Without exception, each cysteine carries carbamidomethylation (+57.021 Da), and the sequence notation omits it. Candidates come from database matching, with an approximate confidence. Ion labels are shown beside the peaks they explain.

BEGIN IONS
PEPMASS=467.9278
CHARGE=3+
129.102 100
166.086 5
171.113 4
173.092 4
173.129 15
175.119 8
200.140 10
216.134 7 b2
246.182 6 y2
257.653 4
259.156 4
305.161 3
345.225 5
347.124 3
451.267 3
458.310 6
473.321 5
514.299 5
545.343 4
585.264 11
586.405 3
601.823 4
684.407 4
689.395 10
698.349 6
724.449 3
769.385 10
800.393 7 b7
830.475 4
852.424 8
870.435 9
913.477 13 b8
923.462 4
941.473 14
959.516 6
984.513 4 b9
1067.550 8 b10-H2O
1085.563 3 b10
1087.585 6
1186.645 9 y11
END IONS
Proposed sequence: SKSERPDLATAKV
Confidence: very high, 99%
Modifications: none; Bond coverage: 6 of 12; Protein: Probable electron transfer flavoprotein subunit alpha, mitochondrial (F27D4.1, Q93615); Position in protein: 206-218; Taxon: Caenorhabditis elegans; Measured neutral mass: 1400.762 Da; Order not fixed by the main ion series: S1-K2, S3-D7, K12-V13

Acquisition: Taxon: Caenorhabditis elegans. Recorded for this sample: strain: syp-4::ha(ie29); gfp::cosa-1(meIs8); genotype: HA-tagged SYP-4, GFP-tagged COSA-1; material: meiotic nuclei from germline; time: young adult (48 hours after L1); medium: peptone-enriched nematode growth medium with E. coli OP50; treatment: bait: anti-HA antibody (SYP-4::HA); extract: anti-HA immunoprecipitation, in-gel digestion. The enzyme used for digestion was chymotrypsin.